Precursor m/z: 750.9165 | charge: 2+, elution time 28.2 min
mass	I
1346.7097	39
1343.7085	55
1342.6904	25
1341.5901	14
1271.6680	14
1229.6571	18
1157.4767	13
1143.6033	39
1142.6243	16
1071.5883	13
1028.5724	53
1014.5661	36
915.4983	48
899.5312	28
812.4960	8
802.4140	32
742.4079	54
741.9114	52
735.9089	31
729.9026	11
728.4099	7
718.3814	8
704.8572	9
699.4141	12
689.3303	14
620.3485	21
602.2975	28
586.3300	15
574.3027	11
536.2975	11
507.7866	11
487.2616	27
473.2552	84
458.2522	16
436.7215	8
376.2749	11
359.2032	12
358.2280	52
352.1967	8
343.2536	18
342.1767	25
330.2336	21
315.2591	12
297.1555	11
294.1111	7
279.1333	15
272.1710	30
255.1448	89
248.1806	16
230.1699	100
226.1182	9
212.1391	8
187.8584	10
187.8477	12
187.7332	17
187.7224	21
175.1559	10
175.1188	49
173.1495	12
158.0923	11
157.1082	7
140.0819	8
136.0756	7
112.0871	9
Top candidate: [+229.1629]-QDESLLVGASPR
Estimated confidence: 0.99
PTMs: a TMT 6/10/11-plex tag on the N-terminus | Theoretical neutral mass: 1499.8147 Da | Share of listed intensity explained: 66% | Bond coverage: 11 of 11 | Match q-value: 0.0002 | Neutral mass: 1499.818 Da
Explained peaks: 230.17 -> whole tag; 255.14 -> y2-NH3; 473.26 -> b2; 742.41 -> p-NH3++; 1028.57 -> y10; 741.91 -> p-H2O++; 358.23 -> b1; 175.12 -> y1; 915.50 -> b6; 1143.60 -> y11; 1014.57 -> b7; 802.41 -> b5; 272.17 -> y2; 602.30 -> b3; 899.53 -> y9; 487.26 -> y5; 342.18 -> y3-NH3; 330.23 -> a1; 1229.66 -> b10; 1142.62 -> b9; 586.33 -> y6; 689.33 -> b4; 1071.59 -> b8; 699.41 -> y7; 359.20 -> y3; 158.09 -> y1-NH3; 574.30 -> a3; 112.09 -> immonium R-NH3; 812.50 -> y8; 157.11 -> y1-H2O

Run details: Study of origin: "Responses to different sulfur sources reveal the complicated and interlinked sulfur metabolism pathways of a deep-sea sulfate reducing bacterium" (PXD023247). Sample species: Oceanidesulfovibrio marinus. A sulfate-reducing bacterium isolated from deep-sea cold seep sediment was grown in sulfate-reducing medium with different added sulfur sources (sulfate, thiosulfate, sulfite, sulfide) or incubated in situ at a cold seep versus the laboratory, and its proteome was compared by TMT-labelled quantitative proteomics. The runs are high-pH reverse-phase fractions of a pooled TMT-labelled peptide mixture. Sample details: run type: fraction series; strain: CS1; material: cells. For digestion, trypsin was used. Fragmentation: HCD; instrument: Q Exactive Plus.